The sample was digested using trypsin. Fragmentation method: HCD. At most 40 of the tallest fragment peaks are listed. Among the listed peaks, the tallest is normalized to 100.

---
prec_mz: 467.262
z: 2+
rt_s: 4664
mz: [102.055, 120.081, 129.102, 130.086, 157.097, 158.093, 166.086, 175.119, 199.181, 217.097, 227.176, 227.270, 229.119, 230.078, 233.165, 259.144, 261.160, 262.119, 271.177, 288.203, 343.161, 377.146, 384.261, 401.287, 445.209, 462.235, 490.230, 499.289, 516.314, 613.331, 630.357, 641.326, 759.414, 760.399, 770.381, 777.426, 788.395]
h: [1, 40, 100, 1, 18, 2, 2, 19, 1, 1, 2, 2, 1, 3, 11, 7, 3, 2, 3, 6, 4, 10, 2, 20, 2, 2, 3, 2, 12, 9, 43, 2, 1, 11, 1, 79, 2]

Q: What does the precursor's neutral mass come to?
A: The value is 932.509 Da, the product of (m/z − 1.00728) and 2.

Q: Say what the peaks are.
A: 175.119 [y1 +R] | 288.203 [y2 +L] | 401.287 [y3 +L] | 516.314 [y4 +D] | 630.357 [y5 +N] | 777.426 [y6 +F] | 157.097 [b1 +(carb)-I] | 158.093 [y1-NH3] | 271.177 [y2-NH3] | 384.261 [y3-NH3] | 499.289 [y4-NH3] | 613.331 [y5-NH3] | 760.399 [y6-NH3] | 129.102 [a1] | 199.181 [internal LL-CO] | 227.176 [internal LL] | 229.119 [internal DL] | 230.078 [internal ND] | 262.119 [internal FN] | 343.161 [internal NDL] | 377.146 [internal FND] | 490.230 [internal FNDL] | 120.081 [imm(F)]

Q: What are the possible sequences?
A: (carb)-IFNDLLR
Est. probability: 90%

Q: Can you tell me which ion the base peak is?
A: m/z 129.102 is labelled a1, which refers to the first residue (I), charge 1+, minus CO.